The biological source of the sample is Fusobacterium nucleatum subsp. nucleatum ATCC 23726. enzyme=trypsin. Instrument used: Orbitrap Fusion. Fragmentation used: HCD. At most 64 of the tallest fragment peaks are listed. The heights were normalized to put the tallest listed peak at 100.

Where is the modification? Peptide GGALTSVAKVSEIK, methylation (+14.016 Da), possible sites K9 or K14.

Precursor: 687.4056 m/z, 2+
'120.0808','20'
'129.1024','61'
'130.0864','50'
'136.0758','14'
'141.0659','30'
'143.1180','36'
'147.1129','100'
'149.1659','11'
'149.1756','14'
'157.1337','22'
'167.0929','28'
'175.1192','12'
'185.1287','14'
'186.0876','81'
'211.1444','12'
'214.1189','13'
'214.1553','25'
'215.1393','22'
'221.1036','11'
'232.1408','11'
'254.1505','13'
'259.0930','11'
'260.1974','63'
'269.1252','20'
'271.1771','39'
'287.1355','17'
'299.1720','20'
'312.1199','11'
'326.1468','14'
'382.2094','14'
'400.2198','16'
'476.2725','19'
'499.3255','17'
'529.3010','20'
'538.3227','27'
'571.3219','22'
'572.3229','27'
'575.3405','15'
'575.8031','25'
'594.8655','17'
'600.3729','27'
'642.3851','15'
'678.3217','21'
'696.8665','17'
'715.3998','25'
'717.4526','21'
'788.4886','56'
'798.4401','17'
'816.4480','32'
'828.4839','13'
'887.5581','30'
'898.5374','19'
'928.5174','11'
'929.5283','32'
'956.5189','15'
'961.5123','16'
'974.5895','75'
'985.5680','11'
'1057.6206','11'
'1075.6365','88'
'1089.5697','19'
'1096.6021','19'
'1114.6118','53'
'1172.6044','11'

The observation of y(1) at 147.1129, y(2) at 260.1974 and b(12) at 1114.6118 is consistent with K9 and inconsistent with K14. K9 is the site: GGALTSVAK(me)VSEIK.

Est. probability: 90%
Marked peaks: 147.1129 y(1), 1075.6365 y(10), 186.0876 b(3), 974.5895 y(9), 260.1974 y(2), 129.1024 y(1)-H2O, 788.4886 y(7), 1114.6118 b(12), 130.0864 y(1)-NH3, 271.1771 a(4), 887.5581 y(8), 538.3227 y(10) 2+, 214.1553 internal AK(me), 215.1393 internal LT, 157.1337 internal AL-CO, 717.4526 y(6), 299.1720 b(4), 1096.6021 b(12)-H2O, 476.2725 y(4), 898.5374 b(10), 594.8655 y(11) 2+, 400.2198 b(5), 575.3405 y(5), 185.1287 internal AL, 382.2094 b(5)-H2O, 985.5680 b(11), 1057.6206 y(10)-H2O